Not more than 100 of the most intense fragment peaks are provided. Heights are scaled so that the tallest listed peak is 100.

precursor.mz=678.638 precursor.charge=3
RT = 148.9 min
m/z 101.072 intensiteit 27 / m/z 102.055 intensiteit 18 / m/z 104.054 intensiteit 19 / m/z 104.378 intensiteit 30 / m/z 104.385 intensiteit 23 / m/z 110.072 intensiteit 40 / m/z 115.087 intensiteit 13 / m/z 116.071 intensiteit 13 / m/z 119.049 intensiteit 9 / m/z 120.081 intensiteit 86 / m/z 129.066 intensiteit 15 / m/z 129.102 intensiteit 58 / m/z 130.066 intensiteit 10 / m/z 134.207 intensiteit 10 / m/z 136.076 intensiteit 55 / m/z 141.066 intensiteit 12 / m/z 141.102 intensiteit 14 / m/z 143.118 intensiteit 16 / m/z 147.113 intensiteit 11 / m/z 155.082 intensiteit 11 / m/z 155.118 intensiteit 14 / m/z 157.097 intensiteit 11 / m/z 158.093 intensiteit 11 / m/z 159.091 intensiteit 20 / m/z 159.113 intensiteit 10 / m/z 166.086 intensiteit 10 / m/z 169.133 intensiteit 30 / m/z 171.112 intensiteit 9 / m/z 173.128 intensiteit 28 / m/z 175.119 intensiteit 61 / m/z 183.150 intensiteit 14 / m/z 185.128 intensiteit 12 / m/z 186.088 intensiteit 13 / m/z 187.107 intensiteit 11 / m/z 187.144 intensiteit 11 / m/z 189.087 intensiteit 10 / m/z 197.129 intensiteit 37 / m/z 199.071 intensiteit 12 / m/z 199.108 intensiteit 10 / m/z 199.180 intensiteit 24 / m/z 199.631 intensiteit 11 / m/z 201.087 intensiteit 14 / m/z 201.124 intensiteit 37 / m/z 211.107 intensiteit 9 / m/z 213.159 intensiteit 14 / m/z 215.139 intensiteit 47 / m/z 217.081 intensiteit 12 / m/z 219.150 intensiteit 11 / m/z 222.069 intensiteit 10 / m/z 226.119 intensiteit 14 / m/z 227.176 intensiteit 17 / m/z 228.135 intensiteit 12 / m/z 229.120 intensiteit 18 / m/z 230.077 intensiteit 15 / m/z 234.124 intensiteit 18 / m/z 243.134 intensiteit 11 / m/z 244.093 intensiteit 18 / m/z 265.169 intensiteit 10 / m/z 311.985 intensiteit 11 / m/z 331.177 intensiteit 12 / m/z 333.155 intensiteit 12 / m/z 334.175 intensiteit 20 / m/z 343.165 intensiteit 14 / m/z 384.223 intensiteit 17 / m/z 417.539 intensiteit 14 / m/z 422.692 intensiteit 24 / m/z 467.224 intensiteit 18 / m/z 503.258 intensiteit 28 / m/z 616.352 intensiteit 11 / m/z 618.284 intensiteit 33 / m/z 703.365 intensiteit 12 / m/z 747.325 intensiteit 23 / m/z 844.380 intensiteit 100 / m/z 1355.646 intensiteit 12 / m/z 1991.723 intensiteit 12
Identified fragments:
101.072	Q immonium
102.055	a(1)
120.081	F immonium
158.093	y(1)-NH3
175.119	y(1)
215.139	a(2)
243.134	b(2)
422.692	y(7)++
467.224	b(5)-H2O
503.258	y(4)
618.284	y(5)
747.325	y(6)
844.380	y(7)
Best hit: EIANGFSELNDPEDQAER (high, 90%)
Theoretical neutral mass: 2032.8974 Da
Matched intensity: 32%
Bond coverage: 6 of 17
Protein match: Lysine--tRNA ligase (lysS, Q7WK46)
Position in protein: 423-440
Measured neutral mass: 2032.892 Da
Order taken from the database: E1-I2, A3-D11, Q15-E17

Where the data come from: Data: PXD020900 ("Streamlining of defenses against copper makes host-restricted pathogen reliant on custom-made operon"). Taxon: Bordetella bronchiseptica. The study examines how Bordetella species cope with copper excess. Bacteria grown in Stainer-Scholte medium with or without 2 mM CuSO4 were analysed by shotgun proteomics of soluble and insoluble fractions to find copper-induced proteins. Recorded for this sample: material: cells; medium: Stainer-Scholte medium. Cleaved with trypsin. Measured on Q Exactive.